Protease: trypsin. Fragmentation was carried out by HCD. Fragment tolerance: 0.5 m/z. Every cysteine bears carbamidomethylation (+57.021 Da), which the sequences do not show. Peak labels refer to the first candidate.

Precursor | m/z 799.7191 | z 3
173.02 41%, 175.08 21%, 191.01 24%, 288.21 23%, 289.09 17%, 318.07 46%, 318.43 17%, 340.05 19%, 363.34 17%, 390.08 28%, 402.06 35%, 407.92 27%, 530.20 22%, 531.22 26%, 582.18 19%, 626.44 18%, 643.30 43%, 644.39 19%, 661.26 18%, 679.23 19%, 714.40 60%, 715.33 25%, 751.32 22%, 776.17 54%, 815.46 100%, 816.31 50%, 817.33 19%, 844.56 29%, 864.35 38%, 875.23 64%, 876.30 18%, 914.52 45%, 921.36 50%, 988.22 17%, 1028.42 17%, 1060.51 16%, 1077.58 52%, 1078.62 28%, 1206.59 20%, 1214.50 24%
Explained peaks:
y1 +R	175.08
y2 +L	288.21
y3 +N	402.06
y4 +Q	530.20
y5 +L	643.30
y6 +A	714.40
y7 +T	815.46
y8 +V	914.52
y9 +Y	1077.58
y10 +E	1206.59
b1 +[+43.0058]-M[+15.9949]	191.01
b4 +DFE	582.18
b8	1028.42
b10(2+) +YE	661.26
y9-17	1060.51
y5 isotope	644.39
y6 isotope	715.33
y7 isotope	816.31
y9 isotope	1078.62
Best hit: [+43.0058]-M[+15.9949]DFELYLGYEYVTALQNLR (prob. 0.75); else other (prob. 0.25)
Observed mass: 2396.135 Da